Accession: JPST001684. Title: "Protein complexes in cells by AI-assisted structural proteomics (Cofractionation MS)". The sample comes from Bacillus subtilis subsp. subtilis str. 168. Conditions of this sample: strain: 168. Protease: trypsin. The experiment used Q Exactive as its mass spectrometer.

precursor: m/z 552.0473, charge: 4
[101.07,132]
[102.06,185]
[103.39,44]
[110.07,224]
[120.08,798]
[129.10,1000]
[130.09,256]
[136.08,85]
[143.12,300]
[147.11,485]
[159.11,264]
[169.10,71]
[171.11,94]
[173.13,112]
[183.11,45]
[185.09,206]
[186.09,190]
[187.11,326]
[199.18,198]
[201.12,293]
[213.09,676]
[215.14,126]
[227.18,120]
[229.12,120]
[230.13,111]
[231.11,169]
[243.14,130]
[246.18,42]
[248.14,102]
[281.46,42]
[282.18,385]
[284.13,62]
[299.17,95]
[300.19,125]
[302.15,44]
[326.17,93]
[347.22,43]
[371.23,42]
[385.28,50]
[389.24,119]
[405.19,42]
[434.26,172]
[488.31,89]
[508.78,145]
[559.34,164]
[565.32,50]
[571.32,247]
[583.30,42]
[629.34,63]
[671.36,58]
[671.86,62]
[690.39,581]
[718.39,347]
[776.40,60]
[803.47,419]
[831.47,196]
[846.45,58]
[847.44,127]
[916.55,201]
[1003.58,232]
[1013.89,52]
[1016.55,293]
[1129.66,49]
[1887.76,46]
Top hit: QFFKLEAPDIGQLFHSSLK
ID confidence: near certain, 99%
PTMs: none
Calculated monoisotopic mass: 2204.1630 Da
Error: -1.3 ppm
Matched intensity: 45%
Species: Bacillus subtilis
Precursor neutral mass: 2204.160 Da
Peaks accounted for:
| m/z | ion |
|---|---|
| 101.07 | a1 |
| 102.06 | E immonium |
| 110.07 | H immonium |
| 120.08 | F immonium |
| 129.10 | y1-18 |
| 130.09 | y1-17 |
| 147.11 | y1 |
| 248.14 | a2 |
| 284.13 | int. APD |
| 299.17 | int. IGQ |
| 326.17 | int. PDI |
| 347.22 | y3 |
| 371.23 | int. KLE |
| 405.19 | b3-18 |
| 434.26 | y4 |
| 508.78 | y9^2 |
| 565.32 | y10^2 |
| 571.32 | y5 |
| 671.36 | y12^2 |
| 718.39 | y6 |
| 776.40 | b6-17 |
| 831.47 | y7 |
| 846.45 | b7-18 |
| 847.44 | b7-17 |
| 1016.55 | y9 |
| 1129.66 | y10 |